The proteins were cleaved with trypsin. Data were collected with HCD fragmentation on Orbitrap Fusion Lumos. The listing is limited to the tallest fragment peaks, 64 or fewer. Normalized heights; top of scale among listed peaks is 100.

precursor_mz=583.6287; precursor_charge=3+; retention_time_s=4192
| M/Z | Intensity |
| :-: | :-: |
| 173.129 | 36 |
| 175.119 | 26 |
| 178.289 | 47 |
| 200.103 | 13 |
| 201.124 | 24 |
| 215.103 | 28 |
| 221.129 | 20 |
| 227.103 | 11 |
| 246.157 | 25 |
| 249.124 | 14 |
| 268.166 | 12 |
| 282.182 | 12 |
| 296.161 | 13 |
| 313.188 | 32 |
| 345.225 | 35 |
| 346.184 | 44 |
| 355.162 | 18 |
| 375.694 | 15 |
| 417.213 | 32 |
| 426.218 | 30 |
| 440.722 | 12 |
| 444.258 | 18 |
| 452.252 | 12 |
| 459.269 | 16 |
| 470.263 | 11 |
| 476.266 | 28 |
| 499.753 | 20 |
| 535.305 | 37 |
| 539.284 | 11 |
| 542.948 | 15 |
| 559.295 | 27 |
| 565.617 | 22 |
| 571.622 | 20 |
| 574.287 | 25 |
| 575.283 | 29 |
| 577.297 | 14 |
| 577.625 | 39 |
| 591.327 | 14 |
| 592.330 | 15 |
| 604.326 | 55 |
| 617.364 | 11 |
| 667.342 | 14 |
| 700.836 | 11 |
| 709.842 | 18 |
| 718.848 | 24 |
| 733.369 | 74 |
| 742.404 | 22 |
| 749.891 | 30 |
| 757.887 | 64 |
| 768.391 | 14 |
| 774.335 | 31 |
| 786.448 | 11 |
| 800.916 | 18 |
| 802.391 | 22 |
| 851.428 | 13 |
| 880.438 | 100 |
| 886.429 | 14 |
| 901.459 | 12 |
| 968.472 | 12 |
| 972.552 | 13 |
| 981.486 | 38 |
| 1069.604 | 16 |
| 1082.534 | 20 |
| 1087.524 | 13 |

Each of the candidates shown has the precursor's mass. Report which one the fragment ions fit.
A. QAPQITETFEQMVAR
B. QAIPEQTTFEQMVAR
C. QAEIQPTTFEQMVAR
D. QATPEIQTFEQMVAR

Option: B; peptide: QAIPEQTTFEQMVAR. A count of matched b and y ions gives 11 for A, 16 for B, 13 for C and 11 for D.

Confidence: 0.99
Peak identities: y1 at 175.119; b2 at 200.103; internal TF-CO at 221.129; internal PE at 227.103; y2 at 246.157; internal TF at 249.124; internal AIP at 282.182; b3-NH3 at 296.161; b3 at 313.188; y3 at 345.225; internal PEQ at 355.162; y7++ at 440.722; y4 at 476.266; b5 at 539.284; precursor-H2O+++ at 577.625; y5 at 604.326; b6 at 667.342; y12-H2O++ at 709.842; y12++ at 718.848; y6 at 733.369; b7 at 768.391; y14-NH3++ at 802.391; b8-H2O at 851.428; y7 at 880.438; y8 at 981.486; y9 at 1082.534